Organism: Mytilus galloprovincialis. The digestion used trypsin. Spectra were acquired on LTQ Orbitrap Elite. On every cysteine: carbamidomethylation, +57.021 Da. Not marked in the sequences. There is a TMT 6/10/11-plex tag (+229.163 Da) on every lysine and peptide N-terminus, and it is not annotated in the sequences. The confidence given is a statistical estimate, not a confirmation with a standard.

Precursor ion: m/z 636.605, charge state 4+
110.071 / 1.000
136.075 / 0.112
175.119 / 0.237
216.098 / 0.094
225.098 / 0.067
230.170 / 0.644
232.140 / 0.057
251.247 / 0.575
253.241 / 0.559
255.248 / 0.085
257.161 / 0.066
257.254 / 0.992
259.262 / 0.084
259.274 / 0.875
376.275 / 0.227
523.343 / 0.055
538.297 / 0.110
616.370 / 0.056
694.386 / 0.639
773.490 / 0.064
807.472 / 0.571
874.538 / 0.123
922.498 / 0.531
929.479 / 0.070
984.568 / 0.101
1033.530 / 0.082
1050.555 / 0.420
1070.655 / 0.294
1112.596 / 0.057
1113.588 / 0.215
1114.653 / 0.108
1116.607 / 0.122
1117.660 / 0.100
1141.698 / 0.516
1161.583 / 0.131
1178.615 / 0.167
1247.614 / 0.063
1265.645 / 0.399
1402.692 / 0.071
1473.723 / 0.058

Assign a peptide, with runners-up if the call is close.
1) KADTPVAHSQQDIGVTYVR | 99%

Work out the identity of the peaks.
immonium H	110.071
immonium Y	136.075
y1	175.119
internal SQ	216.098
internal HS	225.098
whole tag	230.170
y2-NH3	257.161
y4	538.297
y6	694.386
b3	773.490
y7	807.472
b4	874.538
y8	922.498
y9-NH3	1033.530
y9	1050.555
b6	1070.655
b7	1141.698
y10-NH3	1161.583
y10	1178.615
y11	1265.645
y12	1402.692

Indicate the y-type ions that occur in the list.
y1, y4, y6, y7, y8, y9, y10, y11 and y12.

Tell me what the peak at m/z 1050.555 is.
Peak m/z 1050.555 -> y9: the last 9 residues (QDIGVTYVR), charge 1+.